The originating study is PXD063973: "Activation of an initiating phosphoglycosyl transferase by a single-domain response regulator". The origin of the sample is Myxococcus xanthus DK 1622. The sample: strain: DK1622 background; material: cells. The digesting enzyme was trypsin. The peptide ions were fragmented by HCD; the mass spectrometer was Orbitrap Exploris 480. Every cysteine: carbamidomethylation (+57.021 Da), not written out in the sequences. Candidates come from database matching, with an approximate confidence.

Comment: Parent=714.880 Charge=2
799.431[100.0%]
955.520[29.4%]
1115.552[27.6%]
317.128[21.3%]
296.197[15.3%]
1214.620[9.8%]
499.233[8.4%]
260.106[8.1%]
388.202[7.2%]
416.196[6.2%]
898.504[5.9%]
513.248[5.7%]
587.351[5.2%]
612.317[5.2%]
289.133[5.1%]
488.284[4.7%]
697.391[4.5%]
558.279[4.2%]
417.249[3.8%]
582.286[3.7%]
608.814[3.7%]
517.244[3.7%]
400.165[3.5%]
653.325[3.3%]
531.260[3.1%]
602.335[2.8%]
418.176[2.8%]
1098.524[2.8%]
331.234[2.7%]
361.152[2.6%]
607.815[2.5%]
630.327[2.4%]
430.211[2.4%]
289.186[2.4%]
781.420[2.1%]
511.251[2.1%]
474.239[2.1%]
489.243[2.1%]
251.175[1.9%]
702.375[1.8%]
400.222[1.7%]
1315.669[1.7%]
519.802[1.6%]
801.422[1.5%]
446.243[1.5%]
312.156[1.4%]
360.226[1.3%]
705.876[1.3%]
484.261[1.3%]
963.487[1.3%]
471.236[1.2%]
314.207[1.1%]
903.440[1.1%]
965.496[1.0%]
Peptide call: ITVCGVPDVAGAAAK
Certainty: 99%
Molecular formula: C61H105N17O20S; Theoretical neutral mass: 1427.7443 Da; Bond coverage: 12 of 14; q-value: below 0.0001; From protein: Aspartokinase (MXAN_3466, Q1D6R0); Position in protein: 264-278; Taxon: Myxococcus xanthus; Measured neutral mass: 1427.745 Da; Stretches of unproven order: A13-K15
Marked peaks:
| m/z | ion |
|---|---|
| 260.106 | int(VC) |
| 289.186 | y3 |
| 296.197 | b3-H2O |
| 312.156 | int(VPD) |
| 314.207 | b3 |
| 317.128 | int(VCG) |
| 360.226 | y4 |
| 361.152 | int(TVC) |
| 400.222 | y9++ |
| 416.196 | int(VCGV) |
| 417.249 | y5 |
| 418.176 | int(TVCG) |
| 446.243 | a4 |
| 474.239 | b4 |
| 488.284 | y6 |
| 511.251 | int(PDVAGA) |
| 513.248 | b5-H2O |
| 531.260 | b5 |
| 558.279 | y12++ |
| 587.351 | y7 |
| 602.335 | a6 |
| 607.815 | y13++ |
| 612.317 | b6-H2O |
| 630.327 | b6 |
| 702.375 | y8 |
| 705.876 | precursor-H2O++ |
| 781.420 | y9-H2O |
| 799.431 | y9 |
| 898.504 | y10 |
| 955.520 | y11 |
| 1098.524 | y12-NH3 |
| 1115.552 | y12 |
| 1214.620 | y13 |
| 1315.669 | y14 |